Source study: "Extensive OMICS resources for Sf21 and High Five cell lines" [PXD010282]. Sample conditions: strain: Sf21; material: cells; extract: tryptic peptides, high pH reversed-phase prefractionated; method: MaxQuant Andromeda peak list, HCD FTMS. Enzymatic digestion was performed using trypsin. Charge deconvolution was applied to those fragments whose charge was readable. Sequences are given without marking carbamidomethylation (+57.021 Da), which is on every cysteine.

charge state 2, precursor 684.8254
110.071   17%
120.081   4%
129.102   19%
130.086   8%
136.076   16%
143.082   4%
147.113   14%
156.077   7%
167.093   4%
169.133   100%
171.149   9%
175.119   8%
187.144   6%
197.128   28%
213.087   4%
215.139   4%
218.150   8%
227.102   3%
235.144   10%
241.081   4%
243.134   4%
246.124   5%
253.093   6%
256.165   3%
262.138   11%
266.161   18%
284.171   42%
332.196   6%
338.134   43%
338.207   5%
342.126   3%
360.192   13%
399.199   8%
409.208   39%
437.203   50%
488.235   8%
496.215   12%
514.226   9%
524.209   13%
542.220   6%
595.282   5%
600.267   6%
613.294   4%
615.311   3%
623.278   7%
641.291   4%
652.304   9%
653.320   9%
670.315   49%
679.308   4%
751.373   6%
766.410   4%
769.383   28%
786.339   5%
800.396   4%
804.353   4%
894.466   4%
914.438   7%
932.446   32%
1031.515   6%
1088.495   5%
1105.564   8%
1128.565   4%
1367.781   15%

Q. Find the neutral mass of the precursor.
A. Mass (neutral) 1367.636 Da, computed as (m/z − 1.00728) × 2.

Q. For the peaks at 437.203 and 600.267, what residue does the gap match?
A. The peaks are 163.064 apart, matching tyrosine (Y) with residue mass 163.063.

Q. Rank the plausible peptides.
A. {"(-17.03)-QEPVYVGVDDHK": "99%"}

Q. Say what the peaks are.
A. PV-CO internal at 169.13; b4 at 437.20; y6 at 670.32; b3 at 338.13; y2 at 284.17; a4 at 409.21; y8 at 932.45; PV internal at 197.13; y7 at 769.38; y1-H2O at 129.10; y2-H2O at 266.16; imm H at 110.07; imm Y at 136.08; y1 at 147.11; PVY internal at 360.19; y4-H2O at 496.22; y4 at 514.23; y6-H2O at 652.30; y3 at 399.20; y1-NH3 at 130.09; y8-H2O at 914.44; y7-H2O at 751.37; DH internal at 253.09; b5 at 600.27; y9 at 1031.52; y5-H2O at 595.28; y5 at 613.29; y10 at 1128.57; b2 at 241.08; a2 at 213.09; VGV internal at 256.17; EP internal at 227.10

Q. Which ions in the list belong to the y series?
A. y1, y2, y3, y4, y5, y6, y7, y8, y9 and y10.

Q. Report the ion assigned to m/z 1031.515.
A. You are looking at y9 at m/z 1031.515, which corresponds to the last 9 residues (VYVGVDDHK), charge 1+.

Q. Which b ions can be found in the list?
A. b2, b3, b4 and b5.

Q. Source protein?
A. ATP-dependent RNA helicase (SFRICE_012483, A0A2H1WR84, Spodoptera frugiperda), residues 891 to 902; the same sequence is also encoded elsewhere (other genes: 1).